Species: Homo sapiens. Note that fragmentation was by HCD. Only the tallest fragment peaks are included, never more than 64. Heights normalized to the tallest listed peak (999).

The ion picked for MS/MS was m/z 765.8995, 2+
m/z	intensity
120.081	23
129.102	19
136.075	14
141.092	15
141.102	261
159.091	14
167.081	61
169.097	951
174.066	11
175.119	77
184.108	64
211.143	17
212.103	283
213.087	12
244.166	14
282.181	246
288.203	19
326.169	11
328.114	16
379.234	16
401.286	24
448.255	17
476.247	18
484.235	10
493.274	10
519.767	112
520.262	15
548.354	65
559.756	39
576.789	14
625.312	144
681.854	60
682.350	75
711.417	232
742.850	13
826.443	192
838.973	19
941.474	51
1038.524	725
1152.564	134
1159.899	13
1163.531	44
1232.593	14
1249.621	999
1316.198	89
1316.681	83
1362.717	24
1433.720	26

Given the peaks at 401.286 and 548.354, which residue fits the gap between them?
A gap of 147.068 fits phenylalanine (F), residue mass 147.068.

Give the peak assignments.
y(1) (175.119), y(2) (288.203), y(3) (401.286), y(4) (548.354), y(5) (711.417), y(6) (826.443), y(7) (941.474), y(8) (1038.524), y(8)^2 (519.767), y(9) (1152.564), y(9)^2 (576.789), y(10) (1249.621), y(10)^2 (625.312), y(11)^2 (681.854), b(2) (169.097), b(3) (282.181), b(4) (379.234), b(5) (493.274), y(10)-17 (1232.593), b(5)-17 (476.247), a(2) (141.102), internal-PN-28 (184.108), internal-LP (211.143), internal-PN (212.103), internal-PD (213.087), internal-PDD (328.114), F immonium (120.081), Y immonium (136.075), y(11)^2 isotope (682.350)

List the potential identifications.
PALPNPDDYFLLR
Conf.: confident

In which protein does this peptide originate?
SEC14-like protein 2 (SEC14L2, O76054), residues 28 to 40; it is shared, with other genes numbering 1.

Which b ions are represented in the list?
b2, b3, b4 and b5.

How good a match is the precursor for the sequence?
Against the calculated m/z of 765.9012, the error is -2.2 ppm.

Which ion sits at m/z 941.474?
m/z 941.474 = y(7); the last 7 residues (DDYFLLR), charge 1+.